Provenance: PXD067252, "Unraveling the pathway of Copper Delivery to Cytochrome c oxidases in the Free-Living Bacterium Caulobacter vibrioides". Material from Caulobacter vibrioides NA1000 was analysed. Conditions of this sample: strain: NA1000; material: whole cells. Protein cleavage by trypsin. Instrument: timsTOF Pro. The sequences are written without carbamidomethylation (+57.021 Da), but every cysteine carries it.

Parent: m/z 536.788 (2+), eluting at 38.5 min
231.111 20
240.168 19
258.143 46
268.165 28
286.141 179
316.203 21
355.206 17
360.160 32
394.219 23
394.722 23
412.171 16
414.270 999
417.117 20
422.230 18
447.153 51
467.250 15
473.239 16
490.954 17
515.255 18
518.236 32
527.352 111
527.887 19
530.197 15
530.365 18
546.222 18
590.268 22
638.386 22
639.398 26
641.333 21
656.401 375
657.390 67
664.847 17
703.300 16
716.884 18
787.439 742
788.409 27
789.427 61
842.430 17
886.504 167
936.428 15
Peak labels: y4 = 414.270, y5 = 527.352, y6 = 656.401, y7 = 787.439, y7++ = 394.219, y8 = 886.504, b3 = 286.141, b5 = 546.222, y6-H2O = 638.386, a3 = 258.143, internal IPG = 268.165, internal VME = 360.160, internal VMEI = 473.239, y7++ iso1 = 394.722
Potential peptides: {"DAVMEIPGLK": "99%"}
Modified residues: none
Monoisotopic mass: 1071.5634 Da
Intensity explained: 82%
Cleavages seen: 5 of 9
Protein's organism: Caulobacter vibrioides
Observed mass: 1071.561 Da
Order taken from the database: D1-A2, P7-K10